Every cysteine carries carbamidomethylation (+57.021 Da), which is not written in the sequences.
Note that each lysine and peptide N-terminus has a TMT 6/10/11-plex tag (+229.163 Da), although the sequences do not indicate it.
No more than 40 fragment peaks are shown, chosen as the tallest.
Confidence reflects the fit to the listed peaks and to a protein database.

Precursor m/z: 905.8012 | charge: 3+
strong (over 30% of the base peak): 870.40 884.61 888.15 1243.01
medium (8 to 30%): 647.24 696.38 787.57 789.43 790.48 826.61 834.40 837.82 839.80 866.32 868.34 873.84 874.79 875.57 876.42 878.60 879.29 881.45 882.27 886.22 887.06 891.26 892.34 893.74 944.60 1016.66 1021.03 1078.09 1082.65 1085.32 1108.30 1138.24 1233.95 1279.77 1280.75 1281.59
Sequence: TTEINFKVGEGFEEETVDGR
Certainty: 0.90
Modified residues: only the fixed ones; Formula: C113[13C]8H189N27[15N]2O41; Theoretical neutral mass: 2714.3805 Da; Explained intensity: 25%; Backbone bonds with an ion: 5 of 19; Protein match: Cellular retinoic acid-binding protein 1 (CRABP1, P29762); Position in protein: 61-80; Taxon: Homo sapiens; Measured neutral mass: 2714.382 Da
Annotated peaks: 1078.09 is y17 2+, 696.38 is b8 2+, 789.43 is b10 2+, 1085.32 is b15 2+, 1243.01 is b18 2+, 891.26 is y14 2+ or b12 2+

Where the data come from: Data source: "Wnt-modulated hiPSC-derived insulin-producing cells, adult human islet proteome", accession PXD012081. The sample under study is from Homo sapiens. Conditions of this sample: run type: fraction series; material: hiPSC-derived pancreatic endocrine cells and adult pancreatic islets (mixed in TMT pool); extract: basic pH reversed-phase peptide fraction. The digesting enzyme was trypsin. Instrument used: Orbitrap Fusion. Fragmentation used: CID. Fragment tolerance: 0.5 m/z.